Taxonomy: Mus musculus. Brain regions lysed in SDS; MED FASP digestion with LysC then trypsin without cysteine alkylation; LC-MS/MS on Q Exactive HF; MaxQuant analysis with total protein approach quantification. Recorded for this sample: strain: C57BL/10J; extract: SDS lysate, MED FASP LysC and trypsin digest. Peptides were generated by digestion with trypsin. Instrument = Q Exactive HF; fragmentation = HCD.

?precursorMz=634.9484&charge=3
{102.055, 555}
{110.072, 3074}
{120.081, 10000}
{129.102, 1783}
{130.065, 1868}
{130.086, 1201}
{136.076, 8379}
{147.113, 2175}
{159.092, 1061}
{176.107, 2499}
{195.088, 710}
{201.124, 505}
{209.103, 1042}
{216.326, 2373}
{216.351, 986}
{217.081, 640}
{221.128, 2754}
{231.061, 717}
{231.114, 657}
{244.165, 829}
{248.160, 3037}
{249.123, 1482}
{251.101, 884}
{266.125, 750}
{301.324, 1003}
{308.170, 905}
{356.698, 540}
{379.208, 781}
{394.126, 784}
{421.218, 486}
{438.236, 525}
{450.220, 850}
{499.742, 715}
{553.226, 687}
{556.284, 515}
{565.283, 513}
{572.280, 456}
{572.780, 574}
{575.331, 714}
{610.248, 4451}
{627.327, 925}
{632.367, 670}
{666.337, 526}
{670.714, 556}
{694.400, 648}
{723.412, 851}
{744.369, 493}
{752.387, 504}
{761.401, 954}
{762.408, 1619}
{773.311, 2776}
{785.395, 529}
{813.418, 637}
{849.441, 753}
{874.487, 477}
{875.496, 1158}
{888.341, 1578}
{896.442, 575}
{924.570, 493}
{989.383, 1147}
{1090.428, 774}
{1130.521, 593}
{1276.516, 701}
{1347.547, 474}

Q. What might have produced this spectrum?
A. FTIGHAWTTDYGCSDTK - firm, 99%

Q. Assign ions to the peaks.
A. 120.08 [F immonium] | 136.08 [Y immonium] | 610.25 [y6] | 110.07 [H immonium] | 248.16 [y2] | 773.31 [y7] | 221.13 [a2] | 147.11 [y1] | 129.10 [y1-18] | 888.34 [y8] | 249.12 [b2] | 130.09 [y1-17] | 989.38 [y9] | 159.09 [W immonium] | 209.10 [internal-HA] | 627.33 [b6] | 308.17 [internal-IGH] | 450.22 [y4] | 379.21 [internal-IGHA] | 1090.43 [y10] | 266.13 [internal-GHA] | 195.09 [internal-GH] | 1276.52 [y11] | 553.23 [y5] | 231.11 [b2-18] | 217.08 [internal-TD] | 1130.52 [b10] | 896.44 [b8-18] | 556.28 [b5] | 1347.55 [y12]